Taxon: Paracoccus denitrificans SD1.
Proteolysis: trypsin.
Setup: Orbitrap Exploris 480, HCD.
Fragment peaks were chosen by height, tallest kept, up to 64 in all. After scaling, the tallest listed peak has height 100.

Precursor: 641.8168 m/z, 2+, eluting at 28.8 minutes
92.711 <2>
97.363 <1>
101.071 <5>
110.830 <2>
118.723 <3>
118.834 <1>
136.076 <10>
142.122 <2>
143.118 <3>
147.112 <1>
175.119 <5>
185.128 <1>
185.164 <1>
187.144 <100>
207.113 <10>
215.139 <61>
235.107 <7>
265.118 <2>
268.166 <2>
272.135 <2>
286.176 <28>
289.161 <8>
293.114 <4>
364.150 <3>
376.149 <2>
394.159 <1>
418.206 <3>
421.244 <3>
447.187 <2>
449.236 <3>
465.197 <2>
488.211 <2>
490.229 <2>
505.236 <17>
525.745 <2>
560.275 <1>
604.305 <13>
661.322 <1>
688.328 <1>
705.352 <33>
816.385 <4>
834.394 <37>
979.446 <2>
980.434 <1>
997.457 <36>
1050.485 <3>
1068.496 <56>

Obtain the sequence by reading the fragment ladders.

The 2+ precursor at m/z 641.8168 corresponds to a neutral mass of 1281.619 Da.

y series, reading in from the C-terminus, initial value water plus a proton (19.018):
y1 175.119: +156.101 = R
y2 289.161: +114.042 = N
y3 418.206: +129.045 = E
y4 505.236: +87.030 = S
y5 604.305: +99.069 = V
y6 705.352: +101.047 = T
y7 834.394: +129.042 = E
y8 997.457: +163.063 = Y
y9 1068.496: +71.039 = A
Last y ion to whole peptide (MH+): 214.13 = perhaps L/I + T (order unknown)

Reading the b ions from the N-terminus, with a proton (1.007) as the start:
b2 215.139: +214.132 = perhaps L/I + T (order unknown)
b3 286.176: +71.037 = A
b4 449.236: +163.060 = Y

So far the sequence reads <214.132>AYETVSENR, with masses in place of the unread parts.

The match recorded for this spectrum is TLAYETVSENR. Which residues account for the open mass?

TL accounts for the 214.132 gap (calc. 214.132).
Calculated mass 1281.620 Da; observed 1281.619 Da.

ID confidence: 99%
Fragment assignments: 136.076: Imm-Y; 175.119: y1; 185.128: LA internal; 187.144: a2; 207.113: AY-CO internal; 215.139: b2; 235.107: AY internal; 265.118: YE-CO internal; 268.166: b3-H2O; 272.135: y2-NH3; 286.176: b3; 289.161: y2; 293.114: YE internal; 364.150: AYE internal; 376.149: YET-H2O internal; 394.159: YET internal; 418.206: y3; 421.244: a4; 449.236: b4; 465.197: AYET internal; 488.211: y4-NH3; 490.229: y8-H2O^2+; 505.236: y4; 525.745: y9-H2O^2+; 560.275: b5-H2O; 604.305: y5; 661.322: b6-H2O; 688.328: y6-NH3; 705.352: y6; 816.385: y7-H2O; 834.394: y7; 979.446: y8-H2O; 980.434: y8-NH3; 997.457: y8; 1050.485: y9-H2O; 1068.496: y9